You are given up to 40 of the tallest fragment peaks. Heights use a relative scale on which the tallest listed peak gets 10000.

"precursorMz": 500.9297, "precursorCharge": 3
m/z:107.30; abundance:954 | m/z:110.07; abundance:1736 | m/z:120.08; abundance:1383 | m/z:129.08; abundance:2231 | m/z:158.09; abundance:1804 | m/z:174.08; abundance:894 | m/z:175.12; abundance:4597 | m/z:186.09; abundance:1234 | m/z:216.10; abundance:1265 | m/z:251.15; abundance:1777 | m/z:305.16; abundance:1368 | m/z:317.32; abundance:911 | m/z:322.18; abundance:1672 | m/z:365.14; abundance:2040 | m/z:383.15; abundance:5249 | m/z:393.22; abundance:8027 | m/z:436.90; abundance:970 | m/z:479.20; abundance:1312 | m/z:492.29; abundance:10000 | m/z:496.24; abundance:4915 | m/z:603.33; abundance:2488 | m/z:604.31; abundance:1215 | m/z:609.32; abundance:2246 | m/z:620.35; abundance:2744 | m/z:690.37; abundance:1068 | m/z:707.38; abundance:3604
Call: NMHLIGQSQVAFR
Posterior probability: 0.99
Mods: none
Monoisotopic mass: 1499.7667 Da
Share of listed intensity explained: 89%
Bonds covered: 9 of 12
Protein: Septation ring formation regulator EzrA (ezrA, Q04L94)
Location: 59-71
Measured neutral mass: 1499.767 Da
Order taken from the database: N1-H3, G6-Q7
Ions assigned:
y(1) +R: 175.12
y(2) +F: 322.18
y(3) +A: 393.22
y(4) +V: 492.29
y(5) +Q: 620.35
y(6) +S: 707.38
b(3) +NMH: 383.15
b(4) +L: 496.24
b(5) +I: 609.32
b(5)²⁺: 305.16
y(1)-NH3: 158.09
y(5)-NH3: 603.33
y(6)-NH3: 690.37
b(3)-H2O: 365.14
b(4)-NH3: 479.20
internal GQ: 186.09
internal QS: 216.10
internal HL: 251.15
immonium H: 110.07
immonium F: 120.08

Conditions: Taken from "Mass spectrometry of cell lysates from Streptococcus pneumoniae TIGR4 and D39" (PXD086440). Species in the dataset: Streptococcus pneumoniae TIGR4 and Streptococcus pneumoniae D39. Sample conditions: strain: TIGR4; genotype: wild type; material: cell lysate; extract: size-exclusion fractions 4-5, >10 kDa, SDS-PAGE band. Proteolysis was carried out with trypsin. The data come from Q Exactive HF.